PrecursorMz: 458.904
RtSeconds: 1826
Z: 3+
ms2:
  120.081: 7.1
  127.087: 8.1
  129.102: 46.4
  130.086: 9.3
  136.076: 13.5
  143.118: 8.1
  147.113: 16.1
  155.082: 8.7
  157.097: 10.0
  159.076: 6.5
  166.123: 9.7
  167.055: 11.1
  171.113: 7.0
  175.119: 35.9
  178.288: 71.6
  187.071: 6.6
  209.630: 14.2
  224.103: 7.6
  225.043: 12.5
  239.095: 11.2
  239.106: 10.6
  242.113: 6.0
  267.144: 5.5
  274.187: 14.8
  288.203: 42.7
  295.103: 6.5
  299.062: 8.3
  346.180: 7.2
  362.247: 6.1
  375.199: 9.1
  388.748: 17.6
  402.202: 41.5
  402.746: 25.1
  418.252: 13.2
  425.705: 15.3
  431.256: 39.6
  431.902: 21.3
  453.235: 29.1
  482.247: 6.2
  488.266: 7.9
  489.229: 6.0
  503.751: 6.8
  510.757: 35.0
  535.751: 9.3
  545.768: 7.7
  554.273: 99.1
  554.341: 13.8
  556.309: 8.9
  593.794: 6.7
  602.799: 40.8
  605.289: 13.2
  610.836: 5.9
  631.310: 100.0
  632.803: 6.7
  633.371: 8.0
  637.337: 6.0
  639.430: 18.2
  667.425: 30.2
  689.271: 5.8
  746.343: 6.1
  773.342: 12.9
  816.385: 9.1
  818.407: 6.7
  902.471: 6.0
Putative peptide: LGPSGLSTEDSRR
Match confidence: 0.99
Molecular formula: C55H95N19O22
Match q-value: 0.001
Taxon: Escherichia coli
Order taken from the database: S7-E9, S11-R12
Peak annotations: 175.119 (y1); 418.252 (y3); 209.630 (y3++); 267.144 (y4++); 425.705 (y7++); 482.247 (y8++); 510.757 (y9++); 554.273 (y10++); 602.799 (y11++); 402.202 (y11+++); 631.310 (y12++); 171.113 (b2); 746.343 (y6-NH3); 593.794 (y11-H2O++); 143.118 (a2); 224.103 (internal GPS-H2O); 242.113 (internal GPS)

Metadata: Species sampled: Escherichia coli. Sample conditions: run type: fraction series; strain: K12; material: affinity pull-down eluate from cell lysate; genotype: SPA-tagged rpoB; treatment: anti-FLAG pull-down, bait RpoB; extract: sulfo-SDA crosslinked tryptic peptides, peptide size exclusion fraction; fraction: SEC fraction 11. The peptides result from digestion with trypsin. The instrument used was Orbitrap Fusion Lumos.